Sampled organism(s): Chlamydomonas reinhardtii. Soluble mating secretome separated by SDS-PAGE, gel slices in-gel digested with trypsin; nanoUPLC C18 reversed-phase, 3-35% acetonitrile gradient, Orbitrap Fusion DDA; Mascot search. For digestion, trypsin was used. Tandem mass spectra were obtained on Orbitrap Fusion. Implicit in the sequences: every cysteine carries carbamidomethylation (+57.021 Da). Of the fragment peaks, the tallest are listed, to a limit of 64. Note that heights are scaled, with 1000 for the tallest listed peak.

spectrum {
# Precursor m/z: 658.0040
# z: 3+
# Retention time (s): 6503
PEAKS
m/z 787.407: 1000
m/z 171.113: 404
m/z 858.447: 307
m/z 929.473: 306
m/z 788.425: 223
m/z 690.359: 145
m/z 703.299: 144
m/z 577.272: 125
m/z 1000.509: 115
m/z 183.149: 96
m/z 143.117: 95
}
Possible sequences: {"VAVPGYNAAEAAAPLESWR": "very likely"}
Chemical formula: C89H134N24O27
Matched intensity: 84%
Bond coverage: 7 of 18
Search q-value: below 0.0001
Protein: Uncharacterized protein (CHLRE_02g147500v5, A0A2K3E3N2)
Residues: 248-266
Taxon: Chlamydomonas reinhardtii
Neutral mass: 1970.990 Da
Residues the ladder does not order: V1-A2, V3-E10, E16-R19
Fragment matches:
143.117 a(2)
171.113 b(2)
577.272 y(4)
690.359 y(5)
787.407 y(6)
858.447 y(7)
929.473 y(8)
1000.509 y(9)